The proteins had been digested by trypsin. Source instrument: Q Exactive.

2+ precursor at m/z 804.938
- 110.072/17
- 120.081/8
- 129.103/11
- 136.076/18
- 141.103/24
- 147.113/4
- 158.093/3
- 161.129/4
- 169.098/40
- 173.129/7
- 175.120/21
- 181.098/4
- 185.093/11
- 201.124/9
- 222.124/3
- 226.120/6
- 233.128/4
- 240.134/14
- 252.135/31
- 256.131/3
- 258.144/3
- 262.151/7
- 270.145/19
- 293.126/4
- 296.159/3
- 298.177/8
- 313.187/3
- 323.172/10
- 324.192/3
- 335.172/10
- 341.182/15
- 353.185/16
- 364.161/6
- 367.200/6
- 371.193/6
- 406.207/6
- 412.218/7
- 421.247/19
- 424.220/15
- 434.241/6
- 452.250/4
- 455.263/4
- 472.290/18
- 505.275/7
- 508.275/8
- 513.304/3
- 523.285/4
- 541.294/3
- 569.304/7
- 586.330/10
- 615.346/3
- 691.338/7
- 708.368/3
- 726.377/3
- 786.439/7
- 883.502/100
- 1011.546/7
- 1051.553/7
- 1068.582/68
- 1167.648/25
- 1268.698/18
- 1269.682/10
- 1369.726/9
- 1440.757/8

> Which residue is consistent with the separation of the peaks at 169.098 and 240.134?
Measured gap 71.036 versus residue mass 71.037: a match to alanine (A).

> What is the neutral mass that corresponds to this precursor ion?
1607.861 Da, the result of (m/z minus 1.00728) times 2.

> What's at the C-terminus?
Arginine [R].

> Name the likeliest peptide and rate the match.
  APATTVGQPSLNPLSR	99%

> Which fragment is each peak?
883.502 y8
1068.582 y10
169.098 b2
252.135 internal-PAT-H2O
1167.648 y11
141.103 a2
175.120 y1
270.145 internal-PAT
1268.698 y12
472.290 y4
341.182 b4
424.220 b5-H2O
240.134 b3
185.093 internal-PS
586.330 y5
323.172 b4-H2O
201.124 internal-TV
1369.726 y13
298.177 internal-PSL
1440.757 y14
262.151 y2
786.439 y7
1051.553 y10-NH3
173.129 internal-TV-CO
1011.546 y9
569.304 y5-NH3
412.218 internal-PSLN
226.120 internal-QP
371.193 internal-PATT
455.263 y4-NH3
523.285 b6-H2O
513.304 a6
708.368 b8-H2O
541.294 b6
222.124 b3-H2O
726.377 b8
313.187 a4
158.093 y1-NH3
258.144 internal-TVG

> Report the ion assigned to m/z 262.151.
You are looking at y2 at m/z 262.151, which corresponds to the last 2 residues (SR), charge 1+.

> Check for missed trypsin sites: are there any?
No.

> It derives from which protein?
Trehalose-phosphatase (NCU05041, Q7RX47), residues 217 to 232.

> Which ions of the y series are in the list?
y1, y2, y4, y5, y7, y8, y9, y10, y11, y12, y13 and y14.